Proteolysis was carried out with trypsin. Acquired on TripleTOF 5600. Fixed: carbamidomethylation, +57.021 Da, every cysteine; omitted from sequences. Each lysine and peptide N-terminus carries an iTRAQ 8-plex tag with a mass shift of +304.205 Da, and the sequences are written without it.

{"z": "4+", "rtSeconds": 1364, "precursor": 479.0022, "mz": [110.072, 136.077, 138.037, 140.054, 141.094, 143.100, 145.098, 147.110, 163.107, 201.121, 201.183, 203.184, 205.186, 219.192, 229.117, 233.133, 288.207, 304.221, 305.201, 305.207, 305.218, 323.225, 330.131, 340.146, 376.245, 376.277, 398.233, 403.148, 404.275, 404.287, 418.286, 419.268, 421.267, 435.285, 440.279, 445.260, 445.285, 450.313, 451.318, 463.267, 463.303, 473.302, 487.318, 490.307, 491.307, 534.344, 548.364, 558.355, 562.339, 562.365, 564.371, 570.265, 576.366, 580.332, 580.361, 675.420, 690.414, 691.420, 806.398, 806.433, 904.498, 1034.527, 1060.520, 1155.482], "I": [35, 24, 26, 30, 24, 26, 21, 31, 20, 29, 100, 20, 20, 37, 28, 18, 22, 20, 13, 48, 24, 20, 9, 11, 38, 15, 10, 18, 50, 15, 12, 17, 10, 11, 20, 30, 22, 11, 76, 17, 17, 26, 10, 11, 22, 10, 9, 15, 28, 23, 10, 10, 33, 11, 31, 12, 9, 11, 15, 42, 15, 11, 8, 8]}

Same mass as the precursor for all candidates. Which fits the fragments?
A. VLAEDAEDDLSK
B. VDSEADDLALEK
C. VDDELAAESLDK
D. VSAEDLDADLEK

The answer is D. Matches (b and y ions) = 2 for A, 4 for B, 2 for C and 6 for D.

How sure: 99%
What each peak is: 451.32: y1 +K; 580.36: y2 +E; 404.29: b1 +V; 491.31: b2 +S; 806.43: b5 +AED; 1034.53: b7 +LD; 473.30: b2-H2O